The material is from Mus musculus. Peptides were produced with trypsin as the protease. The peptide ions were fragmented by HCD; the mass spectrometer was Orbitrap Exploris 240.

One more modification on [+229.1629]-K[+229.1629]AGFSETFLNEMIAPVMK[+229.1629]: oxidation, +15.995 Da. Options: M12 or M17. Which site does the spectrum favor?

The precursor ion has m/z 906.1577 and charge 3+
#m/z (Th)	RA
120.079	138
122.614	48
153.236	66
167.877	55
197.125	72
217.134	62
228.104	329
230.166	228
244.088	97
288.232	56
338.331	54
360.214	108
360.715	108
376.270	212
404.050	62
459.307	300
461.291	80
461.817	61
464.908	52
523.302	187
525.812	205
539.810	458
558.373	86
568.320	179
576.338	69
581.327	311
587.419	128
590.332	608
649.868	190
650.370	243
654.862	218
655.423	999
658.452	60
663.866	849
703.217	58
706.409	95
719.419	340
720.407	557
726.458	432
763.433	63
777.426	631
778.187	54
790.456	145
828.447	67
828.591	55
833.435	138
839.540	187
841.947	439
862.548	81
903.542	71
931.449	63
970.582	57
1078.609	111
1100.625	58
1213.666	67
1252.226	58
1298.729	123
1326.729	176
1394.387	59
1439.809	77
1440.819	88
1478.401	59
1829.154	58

The fragment evidence, y2 at 523.302, y4 at 719.419 and y5 at 790.456, agrees with M17 but not with M12. The answer is M17, corresponding to [+229.1629]-K[+229.1629]AGFSETFLNEMIAPVM[+15.9949]K[+229.1629].

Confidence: almost certain
Fragment annotation:
ion	m/z
immonium F	120.08
int(PV)	197.13
tag ion	230.17
int(NE)	244.09
y4(2+)	360.21
y1	376.27
y2-CH4SO	459.31
y2	523.30
b6(2+)	539.81
y3-CH4SO	558.37
b7-H2O(2+)	581.33
b1	587.42
b7(2+)	590.33
b8-H2O(2+)	654.86
y4-CH4SO	655.42
b2	658.45
b8(2+)	663.87
y4	719.42
b9(2+)	720.41
y5-CH4SO	726.46
b10(2+)	777.43
y5	790.46
b11-NH3(2+)	833.44
y6-CH4SO	839.54
b11(2+)	841.95
b4	862.55
y6	903.54
y7-CH4SO	970.58
b6	1078.61
y9-CH4SO	1213.67
a8	1298.73
b8	1326.73
b9	1439.81
b9 iso1	1440.82